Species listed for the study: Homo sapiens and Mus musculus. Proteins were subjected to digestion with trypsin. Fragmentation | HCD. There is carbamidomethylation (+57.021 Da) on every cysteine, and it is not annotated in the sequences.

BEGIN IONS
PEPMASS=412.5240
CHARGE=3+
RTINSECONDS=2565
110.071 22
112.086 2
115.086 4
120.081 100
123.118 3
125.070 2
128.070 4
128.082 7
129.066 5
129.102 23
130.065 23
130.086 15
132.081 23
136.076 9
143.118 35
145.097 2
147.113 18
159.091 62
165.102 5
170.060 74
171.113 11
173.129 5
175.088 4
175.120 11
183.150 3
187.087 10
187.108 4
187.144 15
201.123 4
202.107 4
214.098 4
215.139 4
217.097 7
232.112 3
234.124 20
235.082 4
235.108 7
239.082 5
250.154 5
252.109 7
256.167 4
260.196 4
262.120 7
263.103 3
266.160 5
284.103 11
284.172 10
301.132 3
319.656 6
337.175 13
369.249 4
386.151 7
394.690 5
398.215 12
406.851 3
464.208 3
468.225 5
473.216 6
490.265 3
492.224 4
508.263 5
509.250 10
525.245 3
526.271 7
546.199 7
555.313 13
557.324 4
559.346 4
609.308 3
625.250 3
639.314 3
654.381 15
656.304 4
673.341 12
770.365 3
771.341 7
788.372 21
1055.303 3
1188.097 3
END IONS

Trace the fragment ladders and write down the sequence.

The 3+ precursor ion, m/z 412.5240, has neutral mass 1234.550 Da.

The y ladder begins at 19.018 (water plus a proton) and is read from the C-terminus:
y1 147.113: +128.095 = K
y2 284.172: +137.059 = H
y3 398.215: +114.043 = N
y4 526.271: +128.056 = Q
y5 673.341: +147.070 = F
y6 788.372: +115.031 = D
Remainder from the last y ion to MH+: 447.19 = an unresolved gap

These singly charged ions give only part of the sequence: [447.19 Da]DFQNHK.

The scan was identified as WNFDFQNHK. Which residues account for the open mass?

447.19 = WNF (calculated 447.191)
Peptide mass: 1234.552 Da (calculated).

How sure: high
What each peak is:
ion	m/z
y1	147.113
y2	284.172
y3	398.215
y4	526.271
y5	673.341
y5++	337.175
y6	788.372
y6++	394.690
y7++	468.225
y8++	525.245
b2	301.132
y1-H2O	129.102
y1-NH3	130.086
y2-H2O	266.160
y4-H2O	508.263
y4-NH3	509.250
y5-NH3	656.304
y6-H2O	770.365
y6-NH3	771.341
b2-NH3	284.103
b4-NH3	546.199
precursor-NH3+++	406.851
int(NF-CO)	234.124
int(FD-CO)	235.108
int(NH)	252.109
int(NF)	262.120
int(FD)	263.103
imm. H	110.071
imm. F	120.081
imm. W	159.091